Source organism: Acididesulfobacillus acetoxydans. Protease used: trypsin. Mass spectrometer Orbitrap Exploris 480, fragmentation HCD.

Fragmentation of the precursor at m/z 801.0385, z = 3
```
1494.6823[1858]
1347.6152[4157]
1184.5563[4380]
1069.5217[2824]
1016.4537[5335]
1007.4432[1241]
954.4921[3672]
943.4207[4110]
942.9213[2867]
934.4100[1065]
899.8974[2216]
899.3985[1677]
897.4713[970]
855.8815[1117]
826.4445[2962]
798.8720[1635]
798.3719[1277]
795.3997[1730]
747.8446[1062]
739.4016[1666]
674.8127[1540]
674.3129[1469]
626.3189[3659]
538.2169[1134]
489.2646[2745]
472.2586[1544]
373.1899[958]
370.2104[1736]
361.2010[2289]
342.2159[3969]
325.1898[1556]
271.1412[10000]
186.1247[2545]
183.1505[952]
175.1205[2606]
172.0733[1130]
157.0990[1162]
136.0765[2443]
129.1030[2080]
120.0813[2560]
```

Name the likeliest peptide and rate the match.
VGNVFSSDTFYDDGASLHQWR
Confidence: high

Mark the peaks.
{"y1": 175.1205, "y2": 361.2010, "y3": 489.2646, "y4": 626.3189, "y5": 739.4016, "y6": 826.4445, "y7": 897.4713, "y8": 954.4921, "y9": 1069.5217, "y10": 1184.5563, "y11": 1347.6152, "y11++": 674.3129, "y12": 1494.6823, "y12++": 747.8446, "y13++": 798.3719, "y14++": 855.8815, "y15++": 899.3985, "y16++": 942.9213, "y17++": 1016.4537, "b2": 157.0990, "b3": 271.1412, "b4": 370.2104, "y16-NH3++": 934.4100, "y17-H2O++": 1007.4432, "a2": 129.1030, "a4": 342.2159, "internal GN": 172.0733, "imm. F": 120.0813, "imm. Y": 136.0765, "y11++ isotope": 674.8127, "y13++ isotope": 798.8720, "y15++ isotope": 899.8974, "y16++ isotope": 943.4207}

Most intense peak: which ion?
mz=271.1412; ion=b3; description=the first 3 residues (VGN), charge 1+